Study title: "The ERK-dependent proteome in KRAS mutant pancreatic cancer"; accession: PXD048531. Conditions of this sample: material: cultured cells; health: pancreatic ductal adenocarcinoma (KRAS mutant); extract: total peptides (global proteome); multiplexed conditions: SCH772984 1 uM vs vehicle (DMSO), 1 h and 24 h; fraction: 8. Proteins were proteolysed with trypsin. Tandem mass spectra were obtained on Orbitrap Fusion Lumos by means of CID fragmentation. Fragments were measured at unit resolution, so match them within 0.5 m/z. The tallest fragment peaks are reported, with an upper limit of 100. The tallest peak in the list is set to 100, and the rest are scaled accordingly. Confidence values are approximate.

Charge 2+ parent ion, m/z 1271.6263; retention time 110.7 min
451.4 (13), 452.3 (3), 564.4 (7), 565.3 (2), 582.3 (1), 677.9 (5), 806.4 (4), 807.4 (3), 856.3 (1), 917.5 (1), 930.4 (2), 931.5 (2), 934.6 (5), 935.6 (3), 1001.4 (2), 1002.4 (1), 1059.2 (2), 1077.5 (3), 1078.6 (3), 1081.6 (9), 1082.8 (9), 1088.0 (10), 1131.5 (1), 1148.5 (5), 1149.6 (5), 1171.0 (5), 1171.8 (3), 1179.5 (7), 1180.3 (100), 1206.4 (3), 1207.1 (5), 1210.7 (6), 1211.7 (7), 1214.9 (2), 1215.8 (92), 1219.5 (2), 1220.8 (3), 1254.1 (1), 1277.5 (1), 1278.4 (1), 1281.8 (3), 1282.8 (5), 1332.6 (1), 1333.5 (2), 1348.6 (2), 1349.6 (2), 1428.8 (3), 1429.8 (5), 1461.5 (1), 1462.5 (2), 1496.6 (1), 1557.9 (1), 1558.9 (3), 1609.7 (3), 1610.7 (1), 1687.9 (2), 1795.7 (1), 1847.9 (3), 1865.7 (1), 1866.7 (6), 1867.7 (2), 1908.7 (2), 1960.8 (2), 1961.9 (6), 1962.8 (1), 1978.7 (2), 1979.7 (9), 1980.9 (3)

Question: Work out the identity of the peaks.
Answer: 451.4 y1 +K[TMTpro]; 564.4 y2 +L; 806.4 y4 +EL; 934.6 y5 +Q; 1081.6 y6 +F; 1210.7 y7 +E; 1281.8 y8 +A; 1428.8 y9 +F; 1088.0 y16++; 1179.5 y18++ +PS; 582.3 b7; 1332.6 b13; 1078.6 y16-H2O++; 1960.8 b18-H2O; 1961.9 b18-NH3; 452.3 y1 13C; 565.3 y2 13C; 935.6 y5 13C; 1962.8 b18-NH3 13C

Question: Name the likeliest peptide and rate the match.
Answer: [Acetyl]-AAPSGGVNC[Carbamidomethyl]EEFAEFQELLK[TMTpro], 99%

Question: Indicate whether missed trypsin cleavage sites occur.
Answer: None were missed.

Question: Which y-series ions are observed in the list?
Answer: y1, y2, y4, y5, y6, y7, y8, y9, y16 and y18.